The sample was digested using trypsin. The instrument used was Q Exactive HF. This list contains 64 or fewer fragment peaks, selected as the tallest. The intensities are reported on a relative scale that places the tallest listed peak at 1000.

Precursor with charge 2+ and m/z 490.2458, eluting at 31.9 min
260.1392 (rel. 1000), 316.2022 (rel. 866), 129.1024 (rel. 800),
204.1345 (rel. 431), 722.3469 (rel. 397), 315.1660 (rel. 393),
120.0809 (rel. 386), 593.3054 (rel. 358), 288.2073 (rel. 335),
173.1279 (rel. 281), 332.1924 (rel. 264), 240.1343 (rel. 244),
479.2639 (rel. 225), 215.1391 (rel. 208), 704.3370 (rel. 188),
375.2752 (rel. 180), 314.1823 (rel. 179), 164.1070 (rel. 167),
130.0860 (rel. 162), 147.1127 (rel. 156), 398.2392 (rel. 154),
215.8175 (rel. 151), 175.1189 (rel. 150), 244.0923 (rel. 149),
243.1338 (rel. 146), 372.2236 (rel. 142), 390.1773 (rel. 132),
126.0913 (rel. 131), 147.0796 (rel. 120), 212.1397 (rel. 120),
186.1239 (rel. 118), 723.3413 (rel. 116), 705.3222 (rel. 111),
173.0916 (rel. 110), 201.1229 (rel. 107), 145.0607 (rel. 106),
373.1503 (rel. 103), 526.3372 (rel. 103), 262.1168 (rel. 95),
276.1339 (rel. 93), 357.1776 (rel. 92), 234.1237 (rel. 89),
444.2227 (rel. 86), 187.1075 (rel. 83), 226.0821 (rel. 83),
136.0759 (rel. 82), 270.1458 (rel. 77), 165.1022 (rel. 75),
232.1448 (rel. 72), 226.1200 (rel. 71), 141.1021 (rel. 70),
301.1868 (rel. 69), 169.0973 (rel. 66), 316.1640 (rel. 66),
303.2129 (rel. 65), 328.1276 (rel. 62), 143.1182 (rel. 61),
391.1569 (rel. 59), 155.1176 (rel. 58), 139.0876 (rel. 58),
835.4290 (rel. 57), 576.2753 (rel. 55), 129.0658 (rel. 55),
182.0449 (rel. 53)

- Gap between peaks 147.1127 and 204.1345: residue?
  Subtraction gives 57.0218, which matches the residue mass of glycine (G) (57.0215).

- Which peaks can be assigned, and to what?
  147.1127: y1
204.1345: y2
332.1924: y3
479.2639: y4
240.1343: y4++
593.3054: y5
722.3469: y6
835.4290: y7
145.0607: b2
129.1024: y1-H2O
130.0860: y1-NH3
186.1239: y2-H2O
187.1075: y2-NH3
314.1823: y3-H2O
315.1660: y3-NH3
576.2753: y5-NH3
704.3370: y6-H2O
705.3222: y6-NH3
357.1776: int(LEN)
390.1773: int(NFQ)
120.0809: immonium F

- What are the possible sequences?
    GSLENFQGK | near certain